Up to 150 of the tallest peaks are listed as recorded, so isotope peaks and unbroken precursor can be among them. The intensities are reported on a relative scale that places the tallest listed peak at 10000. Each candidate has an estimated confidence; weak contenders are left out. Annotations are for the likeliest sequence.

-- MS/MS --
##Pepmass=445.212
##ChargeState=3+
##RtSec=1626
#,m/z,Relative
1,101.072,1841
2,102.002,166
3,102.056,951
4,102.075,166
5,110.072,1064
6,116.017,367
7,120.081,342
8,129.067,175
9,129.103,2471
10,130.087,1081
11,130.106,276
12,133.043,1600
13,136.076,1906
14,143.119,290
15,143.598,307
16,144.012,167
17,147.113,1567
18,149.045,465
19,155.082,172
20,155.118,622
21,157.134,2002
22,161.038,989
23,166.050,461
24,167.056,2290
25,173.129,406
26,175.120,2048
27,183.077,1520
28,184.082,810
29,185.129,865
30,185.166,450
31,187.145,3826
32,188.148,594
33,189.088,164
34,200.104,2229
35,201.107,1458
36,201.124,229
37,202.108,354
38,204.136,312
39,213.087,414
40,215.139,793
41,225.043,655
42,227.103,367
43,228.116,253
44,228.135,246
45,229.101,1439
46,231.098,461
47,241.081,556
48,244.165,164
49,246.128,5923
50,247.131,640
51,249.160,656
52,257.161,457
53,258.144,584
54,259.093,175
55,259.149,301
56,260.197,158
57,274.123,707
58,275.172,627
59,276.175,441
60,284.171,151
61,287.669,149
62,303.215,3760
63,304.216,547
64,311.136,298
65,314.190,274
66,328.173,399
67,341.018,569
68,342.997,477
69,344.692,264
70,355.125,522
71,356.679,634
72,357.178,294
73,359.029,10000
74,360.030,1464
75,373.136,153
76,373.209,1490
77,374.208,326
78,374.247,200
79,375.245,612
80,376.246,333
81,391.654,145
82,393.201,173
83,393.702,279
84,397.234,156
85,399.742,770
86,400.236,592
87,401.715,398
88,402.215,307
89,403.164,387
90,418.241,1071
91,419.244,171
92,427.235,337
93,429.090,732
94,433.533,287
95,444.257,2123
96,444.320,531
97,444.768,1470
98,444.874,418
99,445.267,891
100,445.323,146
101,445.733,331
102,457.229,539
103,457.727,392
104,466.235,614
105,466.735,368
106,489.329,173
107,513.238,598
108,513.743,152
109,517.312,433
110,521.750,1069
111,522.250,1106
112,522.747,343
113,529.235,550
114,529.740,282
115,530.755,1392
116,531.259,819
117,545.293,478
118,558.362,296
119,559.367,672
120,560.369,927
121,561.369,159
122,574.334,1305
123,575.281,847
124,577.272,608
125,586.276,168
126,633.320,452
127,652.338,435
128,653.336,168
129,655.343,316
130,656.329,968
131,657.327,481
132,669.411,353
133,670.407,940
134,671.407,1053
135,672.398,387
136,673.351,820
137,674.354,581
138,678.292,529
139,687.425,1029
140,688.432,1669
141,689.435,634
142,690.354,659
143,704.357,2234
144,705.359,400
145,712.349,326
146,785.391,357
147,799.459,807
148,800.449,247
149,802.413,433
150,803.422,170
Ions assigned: y1 at 175.120 | y2 at 303.215 | y3 at 418.241 | y4 at 517.312 | y5 at 574.334 | y5++ at 287.669 | y6++ at 344.692 | y7 at 802.413 | y7++ at 401.715 | y8++ at 466.235 | y9++ at 530.755 | b2 at 274.123 | b3 at 403.164 | y2-NH3++ at 143.598 | y3-H2O at 400.236 | y7-NH3 at 785.391 | y7-NH3++ at 393.201 | y8-H2O++ at 457.229 | y9-H2O++ at 521.750 | y9-NH3++ at 522.250 | a1 at 133.043 | a2 at 246.128 | internal EEN-H2O at 355.125 | internal EEN at 373.136 | Imm-E at 102.056 | a2 isotope at 247.131 | y2 isotope at 304.216 | y7++ isotope at 402.215 | y3 isotope at 419.244 | y8-H2O++ isotope at 457.727 | y8++ isotope at 466.735 | y9-NH3++ isotope at 522.747 | y9++ isotope at 531.259 | y7 isotope at 803.422
Match: C[+57.0215]IEENNGVDKR [more likely than not] / C[+57.0215]LEENNGVDKR [less likely]
The I/L forms fit the peaks equally well.
Observed mass: 1332.614 Da

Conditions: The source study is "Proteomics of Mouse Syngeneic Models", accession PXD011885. The analysed material came from Mus musculus. The sample was digested using trypsin. The peptide ions were fragmented by HCD; the mass spectrometer was Q Exactive.